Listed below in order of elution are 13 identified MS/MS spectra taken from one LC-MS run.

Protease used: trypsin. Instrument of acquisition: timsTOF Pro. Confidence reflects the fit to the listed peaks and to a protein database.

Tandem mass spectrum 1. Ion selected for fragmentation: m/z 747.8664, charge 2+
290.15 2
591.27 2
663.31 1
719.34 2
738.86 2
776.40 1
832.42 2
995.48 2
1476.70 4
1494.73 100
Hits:
  KGDAQYLQSVDDR - 0.90
Peak identities:
- 1494.73: parent
- 832.42: y7
- 719.34: y6
- 995.48: y8
- 738.86: parent-H2O++
- 290.15: y2
- 591.27: y5
- 776.40: b7
- 663.31: b6

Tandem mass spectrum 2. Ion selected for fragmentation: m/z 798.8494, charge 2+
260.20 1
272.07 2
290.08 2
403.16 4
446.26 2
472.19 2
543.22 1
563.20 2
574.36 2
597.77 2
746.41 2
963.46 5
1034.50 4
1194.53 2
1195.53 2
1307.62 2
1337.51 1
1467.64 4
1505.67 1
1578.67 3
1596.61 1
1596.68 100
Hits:
  [Acetyl]-SC[Carbamidomethyl]LC[Carbamidomethyl]AGC[Carbamidomethyl]GDKGEIK - 0.99
Peak identities:
- 1596.68: parent
- 963.46: y9
- 1034.50: y10
- 403.16: b3
- 1467.64: y13
- 272.07: b2-H2O
- 1307.62: y12
- 574.36: y5
- 746.41: y7
- 290.08: b2
- 1195.53: y11 iso1
- 563.20: b4
- 446.26: y4
- 597.77: y11++
- 1194.53: y11
- 260.20: y2
- 1337.51: b12

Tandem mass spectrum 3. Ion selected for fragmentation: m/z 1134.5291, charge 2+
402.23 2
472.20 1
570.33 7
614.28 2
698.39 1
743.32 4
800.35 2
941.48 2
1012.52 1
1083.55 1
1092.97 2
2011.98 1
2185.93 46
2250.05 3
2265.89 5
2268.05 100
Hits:
  EEAAAAAGGEGEAAAAGGEGAPAGPTK - 0.90
Peak identities:
- 2268.05: parent
- 570.33: y6
- 941.48: y11
- 614.28: b7
- 402.23: y4
- 1083.55: y13
- 472.20: b5
- 698.39: y8
- 1012.52: y12

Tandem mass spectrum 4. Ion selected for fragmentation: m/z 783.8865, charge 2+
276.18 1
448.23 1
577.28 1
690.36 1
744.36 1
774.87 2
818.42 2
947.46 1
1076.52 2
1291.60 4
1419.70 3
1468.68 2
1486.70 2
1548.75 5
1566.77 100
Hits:
  FKSQEEQLELC[Carbamidomethyl]R - 0.90
Peak identities:
- 1566.77: parent
- 1291.60: y10
- 1419.70: y11
- 818.42: y6
- 774.87: parent-H2O++
- 1076.52: y8
- 947.46: y7
- 577.28: y4
- 448.23: y3
- 690.36: y5
- 276.18: b2

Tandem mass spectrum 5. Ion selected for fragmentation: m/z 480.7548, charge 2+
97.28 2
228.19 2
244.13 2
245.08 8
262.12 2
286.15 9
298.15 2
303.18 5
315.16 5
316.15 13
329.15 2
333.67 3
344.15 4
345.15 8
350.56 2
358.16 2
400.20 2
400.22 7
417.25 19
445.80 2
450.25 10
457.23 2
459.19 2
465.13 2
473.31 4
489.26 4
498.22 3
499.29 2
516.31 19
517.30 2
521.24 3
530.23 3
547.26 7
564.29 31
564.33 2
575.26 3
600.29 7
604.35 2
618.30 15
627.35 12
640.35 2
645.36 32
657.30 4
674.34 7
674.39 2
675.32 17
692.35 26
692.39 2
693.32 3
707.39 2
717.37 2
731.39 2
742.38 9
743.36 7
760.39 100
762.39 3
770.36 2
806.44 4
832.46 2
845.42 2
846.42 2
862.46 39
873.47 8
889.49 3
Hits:
  SLDEVIER - 0.99
Peak identities:
- 760.39: y6
- 645.36: y5
- 516.31: y4
- 417.25: y3
- 316.15: b3
- 627.35: y5-H2O
- 742.38: y6-H2O
- 286.15: y2-H2O
- 873.47: y7
- 743.36: y6-NH3
- 400.22: y3-NH3
- 344.15: DEV internal
- 499.29: y4-NH3
- 457.23: LDEV internal

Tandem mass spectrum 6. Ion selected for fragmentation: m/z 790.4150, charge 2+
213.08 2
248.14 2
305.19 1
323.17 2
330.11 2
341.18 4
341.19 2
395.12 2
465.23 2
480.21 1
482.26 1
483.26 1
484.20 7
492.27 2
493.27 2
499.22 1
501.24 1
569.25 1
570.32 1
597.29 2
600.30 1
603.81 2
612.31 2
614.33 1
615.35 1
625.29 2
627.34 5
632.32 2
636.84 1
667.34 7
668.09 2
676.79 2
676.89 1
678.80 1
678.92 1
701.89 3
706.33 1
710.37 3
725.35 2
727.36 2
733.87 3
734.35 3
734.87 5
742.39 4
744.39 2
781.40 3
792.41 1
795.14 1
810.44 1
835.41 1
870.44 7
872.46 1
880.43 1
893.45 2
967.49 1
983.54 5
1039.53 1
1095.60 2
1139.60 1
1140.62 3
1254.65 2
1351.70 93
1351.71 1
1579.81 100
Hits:
  LDPDGVIQQATHGTK - 0.99
Peak identities:
- 1579.81: parent
- 1351.70: y13
- 667.34: y13-H2O++
- 870.44: y8
- 983.54: y9
- 742.39: y7
- 781.40: parent-H2O++
- 710.37: b7
- 733.87: y14++
- 492.27: y9++
- 725.35: y7-NH3
- 597.29: b6
- 1254.65: y12
- 483.26: y9-H2O++
- 480.21: b5-H2O
- 614.33: y6
- 570.32: y11++

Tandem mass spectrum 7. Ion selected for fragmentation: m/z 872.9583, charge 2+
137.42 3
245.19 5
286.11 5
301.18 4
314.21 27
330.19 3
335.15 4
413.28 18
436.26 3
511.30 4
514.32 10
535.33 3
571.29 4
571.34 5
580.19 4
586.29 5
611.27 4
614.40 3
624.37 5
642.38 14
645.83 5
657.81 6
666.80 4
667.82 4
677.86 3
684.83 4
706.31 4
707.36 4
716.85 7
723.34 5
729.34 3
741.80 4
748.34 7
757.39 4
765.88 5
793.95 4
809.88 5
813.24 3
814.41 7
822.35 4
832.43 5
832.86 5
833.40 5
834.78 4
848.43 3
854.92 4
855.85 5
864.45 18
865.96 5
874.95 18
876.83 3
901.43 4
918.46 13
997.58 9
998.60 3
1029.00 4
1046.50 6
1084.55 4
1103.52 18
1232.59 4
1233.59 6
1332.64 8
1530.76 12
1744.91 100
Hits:
  TIVVTGAGQGIGNELC[Carbamidomethyl]R - 0.99
Peak identities:
- 1744.91: parent
- 314.21: b3
- 1103.52: y10
- 864.45: parent-NH3++
- 413.28: b4
- 642.38: b7
- 918.46: y8
- 1530.76: y15
- 514.32: b5
- 997.58: b11
- 1332.64: y13
- 748.34: y6
- 657.81: y13-H2O++
- 1046.50: y9
- 765.88: y15++
- 624.37: b7-H2O
- 571.34: b6
- 757.39: y15-NH3++
- 335.15: y2
- 901.43: y8-NH3
- 707.36: y14-H2O++

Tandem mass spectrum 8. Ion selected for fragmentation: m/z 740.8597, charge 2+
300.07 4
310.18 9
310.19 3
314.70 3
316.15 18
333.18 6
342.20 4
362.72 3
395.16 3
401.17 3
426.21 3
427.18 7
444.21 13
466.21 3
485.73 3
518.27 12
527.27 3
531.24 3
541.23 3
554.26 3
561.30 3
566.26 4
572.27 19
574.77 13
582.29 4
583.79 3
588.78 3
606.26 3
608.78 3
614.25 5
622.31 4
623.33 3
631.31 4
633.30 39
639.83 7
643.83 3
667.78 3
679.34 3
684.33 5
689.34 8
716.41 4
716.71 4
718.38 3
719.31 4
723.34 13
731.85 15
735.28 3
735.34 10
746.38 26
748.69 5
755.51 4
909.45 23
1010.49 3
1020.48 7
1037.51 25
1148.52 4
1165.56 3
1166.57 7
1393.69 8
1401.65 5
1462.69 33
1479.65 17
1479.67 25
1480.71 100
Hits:
  SDLQQYIDAHYK - 0.99
Peak identities:
- 1480.71: parent
- 633.30: y5
- 746.38: y6
- 1037.51: y8
- 909.45: y7
- 572.27: b5
- 316.15: b3
- 731.85: parent-H2O++
- 444.21: b4
- 574.77: y9-NH3++
- 518.27: y4
- 735.34: b6
- 310.18: y2
- 1393.69: y11
- 1020.48: y8-NH3
- 427.18: b4-NH3
- 639.83: y10++
- 631.31: y10-NH3++
- 1148.52: y9-NH3
- 1165.56: y9
- 554.26: b5-H2O
- 426.21: b4-H2O

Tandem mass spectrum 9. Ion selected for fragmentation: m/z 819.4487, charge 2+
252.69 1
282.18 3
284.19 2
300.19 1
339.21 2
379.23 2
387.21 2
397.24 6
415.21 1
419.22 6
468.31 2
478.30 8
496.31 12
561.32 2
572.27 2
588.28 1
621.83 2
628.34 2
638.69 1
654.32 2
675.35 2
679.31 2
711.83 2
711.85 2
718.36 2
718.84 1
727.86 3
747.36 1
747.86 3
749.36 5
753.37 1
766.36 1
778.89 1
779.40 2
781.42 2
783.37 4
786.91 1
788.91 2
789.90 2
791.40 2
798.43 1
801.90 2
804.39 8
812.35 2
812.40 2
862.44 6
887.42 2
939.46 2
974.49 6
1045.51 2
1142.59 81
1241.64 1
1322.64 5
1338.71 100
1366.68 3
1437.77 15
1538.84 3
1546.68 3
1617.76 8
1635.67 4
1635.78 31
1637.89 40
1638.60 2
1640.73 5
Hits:
  VTVPVPAGIEDGQTVR - 0.99
Peak identities:
- 1338.71: y13
- 1142.59: y11
- 1637.89: parent
- 1437.77: y14
- 496.31: b5
- 804.39: y7
- 478.30: b5-H2O
- 974.49: y9
- 397.24: b4
- 1538.84: y15
- 282.18: b3-H2O
- 379.23: b4-H2O
- 675.35: y6
- 1045.51: y10
- 1241.64: y12
- 300.19: b3

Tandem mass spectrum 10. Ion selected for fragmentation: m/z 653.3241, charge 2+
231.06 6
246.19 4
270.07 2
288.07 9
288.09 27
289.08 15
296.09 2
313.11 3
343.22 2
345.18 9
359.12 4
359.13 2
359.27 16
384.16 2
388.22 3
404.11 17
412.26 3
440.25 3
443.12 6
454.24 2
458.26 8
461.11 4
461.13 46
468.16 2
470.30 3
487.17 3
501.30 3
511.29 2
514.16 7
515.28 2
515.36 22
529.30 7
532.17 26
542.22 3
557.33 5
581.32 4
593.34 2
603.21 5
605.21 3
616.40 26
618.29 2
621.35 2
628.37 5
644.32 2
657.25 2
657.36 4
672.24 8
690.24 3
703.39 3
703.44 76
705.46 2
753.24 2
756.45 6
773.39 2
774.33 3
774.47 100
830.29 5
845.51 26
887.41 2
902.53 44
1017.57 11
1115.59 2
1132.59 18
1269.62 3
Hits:
  [Acetyl]-MDDGAASTGVIVK - 0.99
Peak identities:
- 774.47: y8
- 703.44: y7
- 461.13: b4
- 902.53: y10
- 532.17: b5
- 845.51: y9
- 616.40: y6
- 515.36: y5
- 1132.59: y12
- 404.11: b3
- 359.27: y3
- 289.08: b2
- 1017.57: y11
- 345.18: STGV internal
- 672.24: b7-H2O
- 514.16: b5-H2O
- 231.06: DD internal
- 443.12: b4-H2O
- 603.21: b6
- 830.29: b9-H2O
- 359.12: DDGA internal
- 690.24: b7
- 644.32: parent-H2O++
- 343.22: y7-H2O++

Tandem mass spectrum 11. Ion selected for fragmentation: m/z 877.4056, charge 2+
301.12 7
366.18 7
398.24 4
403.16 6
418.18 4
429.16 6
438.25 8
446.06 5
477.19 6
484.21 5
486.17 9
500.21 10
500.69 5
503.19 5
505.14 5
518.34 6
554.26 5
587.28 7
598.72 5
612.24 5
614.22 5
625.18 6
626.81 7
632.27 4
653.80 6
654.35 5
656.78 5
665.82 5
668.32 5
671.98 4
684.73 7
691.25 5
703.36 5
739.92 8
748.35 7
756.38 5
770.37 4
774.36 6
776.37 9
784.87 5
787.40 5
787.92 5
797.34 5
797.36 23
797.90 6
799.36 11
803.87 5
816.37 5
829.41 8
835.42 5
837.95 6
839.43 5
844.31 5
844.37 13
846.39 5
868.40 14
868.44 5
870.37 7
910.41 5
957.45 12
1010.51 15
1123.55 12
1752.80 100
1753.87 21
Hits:
  AMNGEQNVIEC[Carbamidomethyl]AYVR - 0.90
Peak identities:
- 797.36: y6
- 868.40: parent-H2O++
- 844.37: b8
- 957.45: b9
- 1123.55: y9
- 776.37: y13++
- 486.17: b5-NH3
- 503.19: b5
- 816.37: a8
- 668.32: y5
- 614.22: b6-NH3

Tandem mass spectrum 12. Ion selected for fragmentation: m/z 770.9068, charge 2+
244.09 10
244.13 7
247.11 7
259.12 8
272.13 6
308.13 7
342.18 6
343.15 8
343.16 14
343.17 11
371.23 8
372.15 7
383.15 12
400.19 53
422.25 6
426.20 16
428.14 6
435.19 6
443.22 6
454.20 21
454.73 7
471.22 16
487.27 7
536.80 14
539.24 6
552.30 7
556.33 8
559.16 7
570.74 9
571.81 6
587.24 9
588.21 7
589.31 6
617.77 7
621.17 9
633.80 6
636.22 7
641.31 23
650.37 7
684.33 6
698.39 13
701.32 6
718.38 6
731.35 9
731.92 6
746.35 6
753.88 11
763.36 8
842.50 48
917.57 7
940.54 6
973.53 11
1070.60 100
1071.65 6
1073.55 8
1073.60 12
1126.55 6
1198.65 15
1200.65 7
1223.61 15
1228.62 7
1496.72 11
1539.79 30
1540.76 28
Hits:
  NEVGAPMPGSVIEIK - 0.90
Peak identities:
- 1070.60: y10
- 400.19: b4
- 842.50: y8
- 454.20: b5-NH3
- 471.22: b5
- 1198.65: y12
- 343.16: b3
- 383.15: b4-NH3
- 973.53: y9
- 244.09: b2
- 371.23: y3-H2O
- 487.27: y9++
- 443.22: a5

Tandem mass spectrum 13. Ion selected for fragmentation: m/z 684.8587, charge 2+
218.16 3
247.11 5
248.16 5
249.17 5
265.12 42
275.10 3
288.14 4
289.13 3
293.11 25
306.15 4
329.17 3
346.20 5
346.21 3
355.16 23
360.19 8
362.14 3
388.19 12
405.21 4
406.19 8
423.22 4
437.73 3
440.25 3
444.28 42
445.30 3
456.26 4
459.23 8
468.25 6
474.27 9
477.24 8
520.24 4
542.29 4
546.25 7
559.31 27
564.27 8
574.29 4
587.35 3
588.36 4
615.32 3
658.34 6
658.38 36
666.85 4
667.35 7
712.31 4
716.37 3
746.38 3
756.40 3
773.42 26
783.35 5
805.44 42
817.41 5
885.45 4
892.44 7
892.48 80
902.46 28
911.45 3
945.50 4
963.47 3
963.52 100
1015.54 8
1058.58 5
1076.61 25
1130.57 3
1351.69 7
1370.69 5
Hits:
  EYIASFVDPVTK - 0.99
Peak identities:
- 963.52: y9
- 892.48: y8
- 444.28: y4
- 265.12: a2
- 805.44: y7
- 658.38: y6
- 559.31: y5
- 1076.61: y10
- 293.11: b2
- 388.19: b3-H2O
- 459.23: b4-H2O
- 477.24: b4
- 406.19: b3
- 564.27: b5
- 546.25: b5-H2O
- 1058.58: y10-H2O
- 248.16: y2
- 405.21: ASFV internal
- 945.50: y9-H2O
- 306.15: ASF internal
- 437.73: y8-H2O++
- 275.10: b2-H2O